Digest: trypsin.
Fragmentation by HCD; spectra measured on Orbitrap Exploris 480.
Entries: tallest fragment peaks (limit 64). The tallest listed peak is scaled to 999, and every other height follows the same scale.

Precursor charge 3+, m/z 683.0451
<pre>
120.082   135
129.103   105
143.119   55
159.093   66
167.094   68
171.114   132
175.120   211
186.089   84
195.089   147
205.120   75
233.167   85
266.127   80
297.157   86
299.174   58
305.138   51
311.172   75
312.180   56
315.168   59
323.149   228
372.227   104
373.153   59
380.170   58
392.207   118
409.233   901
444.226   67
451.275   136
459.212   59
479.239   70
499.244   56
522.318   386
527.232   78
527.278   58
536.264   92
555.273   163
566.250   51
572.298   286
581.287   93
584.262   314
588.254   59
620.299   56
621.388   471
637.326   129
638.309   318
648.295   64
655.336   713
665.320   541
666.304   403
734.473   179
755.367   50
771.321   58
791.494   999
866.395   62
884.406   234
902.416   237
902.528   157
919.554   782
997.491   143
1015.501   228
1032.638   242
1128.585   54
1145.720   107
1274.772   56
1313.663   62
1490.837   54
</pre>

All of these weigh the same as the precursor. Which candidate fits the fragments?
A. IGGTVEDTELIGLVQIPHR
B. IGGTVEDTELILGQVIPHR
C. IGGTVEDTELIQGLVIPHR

C fits best. b and y ions with a match: 14 for A, 15 for B and 18 for C.

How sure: 99%
Assignments: 143.119 (a(2)) | 171.114 (b(2)) | 175.120 (y(1)) | 186.089 (int(QG)) | 205.120 (y(3)(2+)) | 299.174 (int(IQG)) | 311.172 (b(4)-H2O) | 312.180 (y(2)) | 315.168 (int(GGTV)) | 392.207 (y(3)-NH3) | 409.233 (y(3)) | 459.212 (int(DTEL)) | 522.318 (y(4)) | 621.388 (y(5)) | 734.473 (y(6)) | 755.367 (b(8)-H2O) | 791.494 (y(7)) | 884.406 (b(9)-H2O) | 902.416 (b(9)) | 902.528 (y(8)-NH3) | 919.554 (y(8)) | 997.491 (b(10)-H2O) | 1015.501 (b(10)) | 1032.638 (y(9)) | 1128.585 (b(11)) | 1145.720 (y(10)) | 1274.772 (y(11)) | 1313.663 (b(13)) | 1490.837 (y(13))